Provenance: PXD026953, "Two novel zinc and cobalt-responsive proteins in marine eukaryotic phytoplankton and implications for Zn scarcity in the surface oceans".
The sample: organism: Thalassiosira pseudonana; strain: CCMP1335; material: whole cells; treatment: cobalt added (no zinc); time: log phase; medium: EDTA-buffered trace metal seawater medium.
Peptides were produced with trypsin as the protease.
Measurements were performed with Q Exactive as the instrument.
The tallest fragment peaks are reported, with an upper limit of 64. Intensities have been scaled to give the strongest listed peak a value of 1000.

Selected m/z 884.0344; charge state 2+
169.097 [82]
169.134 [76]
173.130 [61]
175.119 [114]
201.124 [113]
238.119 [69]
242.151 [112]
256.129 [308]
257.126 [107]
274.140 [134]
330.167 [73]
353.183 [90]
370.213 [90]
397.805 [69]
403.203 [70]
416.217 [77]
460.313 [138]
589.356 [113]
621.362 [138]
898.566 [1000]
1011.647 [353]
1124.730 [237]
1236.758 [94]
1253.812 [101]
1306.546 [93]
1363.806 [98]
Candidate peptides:
- VSSIQQLIPVLESIIK (confidence 0.90)
Calculated mass: 1766.0553 Da; Backbone bonds with an ion: 6 of 15; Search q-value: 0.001; From protein: Mitochondrial chaperonin (HSP60, B5YLQ5); Precursor neutral mass: 1766.054 Da
Peak assignments: 460.31 y4; 589.36 y5; 898.57 y8; 1011.65 y9; 1124.73 y10; 274.14 b3; 169.10 b2-H2O; 256.13 b3-H2O; 173.13 internal-SI-CO; 201.12 internal-SI; 242.15 internal-IQ; 257.13 internal-QQ; 330.17 internal-LES; 416.22 internal-SSIQ